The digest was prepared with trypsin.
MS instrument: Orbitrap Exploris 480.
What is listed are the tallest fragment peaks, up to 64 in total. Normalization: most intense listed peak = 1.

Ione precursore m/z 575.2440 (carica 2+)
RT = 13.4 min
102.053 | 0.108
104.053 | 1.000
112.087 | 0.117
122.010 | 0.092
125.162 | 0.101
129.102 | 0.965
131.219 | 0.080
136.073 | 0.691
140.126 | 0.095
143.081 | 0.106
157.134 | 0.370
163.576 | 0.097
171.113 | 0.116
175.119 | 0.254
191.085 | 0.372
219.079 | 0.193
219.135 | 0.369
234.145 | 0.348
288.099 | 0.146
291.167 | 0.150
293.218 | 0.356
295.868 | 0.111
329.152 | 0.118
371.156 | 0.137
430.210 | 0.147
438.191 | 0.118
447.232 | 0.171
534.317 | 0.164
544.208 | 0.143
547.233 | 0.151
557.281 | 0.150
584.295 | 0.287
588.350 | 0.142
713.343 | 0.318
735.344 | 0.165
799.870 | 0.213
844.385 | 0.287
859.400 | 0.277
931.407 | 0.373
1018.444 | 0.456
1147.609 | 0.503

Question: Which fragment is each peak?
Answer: 447.232 -> y3, 584.295 -> y4, 713.343 -> y5, 844.385 -> y6, 931.407 -> y7, 1018.444 -> y8, 219.079 -> b2, 129.102 -> y1-H2O, 430.210 -> y3-NH3, 288.099 -> b3-H2O, 191.085 -> a2, 438.191 -> int HNW, 104.053 -> immonium M

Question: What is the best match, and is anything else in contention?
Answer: MSSMEHNWK - 0.99

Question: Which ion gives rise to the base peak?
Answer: At m/z 104.053: immonium M, corresponding to the immonium ion of methionine.

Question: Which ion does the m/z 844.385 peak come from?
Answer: Ion y6 is the peak at m/z 844.385: the last 6 residues (MEHNWK), charge 1+.

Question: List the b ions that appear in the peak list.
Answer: b2.

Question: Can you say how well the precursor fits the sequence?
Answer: Error -0.7 ppm vs. calculated m/z 575.2444.